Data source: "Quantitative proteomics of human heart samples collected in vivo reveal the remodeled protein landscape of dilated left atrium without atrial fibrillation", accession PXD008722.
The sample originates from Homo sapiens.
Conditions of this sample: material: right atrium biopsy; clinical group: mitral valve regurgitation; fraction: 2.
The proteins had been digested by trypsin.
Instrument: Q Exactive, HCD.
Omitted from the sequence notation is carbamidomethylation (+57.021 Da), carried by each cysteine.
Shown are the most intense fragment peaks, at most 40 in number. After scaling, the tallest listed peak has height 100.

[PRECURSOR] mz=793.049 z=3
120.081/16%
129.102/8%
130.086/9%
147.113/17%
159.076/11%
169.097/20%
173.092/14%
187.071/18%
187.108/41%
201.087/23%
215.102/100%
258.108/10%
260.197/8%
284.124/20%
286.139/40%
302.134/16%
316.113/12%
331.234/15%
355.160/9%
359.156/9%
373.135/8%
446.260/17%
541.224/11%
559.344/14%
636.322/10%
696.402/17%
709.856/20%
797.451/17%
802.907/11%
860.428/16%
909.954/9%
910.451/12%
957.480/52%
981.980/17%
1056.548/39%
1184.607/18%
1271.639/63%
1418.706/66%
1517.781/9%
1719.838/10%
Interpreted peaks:
147.113 y1+
260.197 y2+
331.234 y3+
446.260 y4+
559.344 y5+
696.402 y6+
797.451 y7+
957.480 y8+
1056.548 y9+
1184.607 y10+
1271.639 y11+
636.322 y11++
1418.706 y12+
709.856 y12++
1517.781 y13+
802.907 y14++
1719.838 y15+
860.428 y15++
909.954 y16++
981.980 y18++
215.102 b2+
286.139 b3+
129.102 y1-H2O+
130.086 y1-NH3+
541.224 b6-H2O+
187.108 a2+
159.076 N[Deamidated]A-CO internal
173.092 AE-CO internal
187.071 N[Deamidated]A internal
201.087 AE internal
258.108 AEG internal
284.124 SVD-H2O internal
302.134 SVD internal
316.113 N[Deamidated]AE internal
359.156 GSVD internal
373.135 N[Deamidated]AEG internal
120.081 imm F
910.451 y16++ 13C
Suggested sequence: VN[Deamidated]AEGSVDSVFSQVCTHLDALK
Reliability: 98%
Close rivals: none
Calculated mass: 2376.1267 Da
Backbone bonds with an ion: 19 of 21
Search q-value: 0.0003
Source protein: Adenylate kinase isoenzyme 1 (AK1, P00568)
Residues: 173-194
Species: Homo sapiens
Neutral mass: 2376.125 Da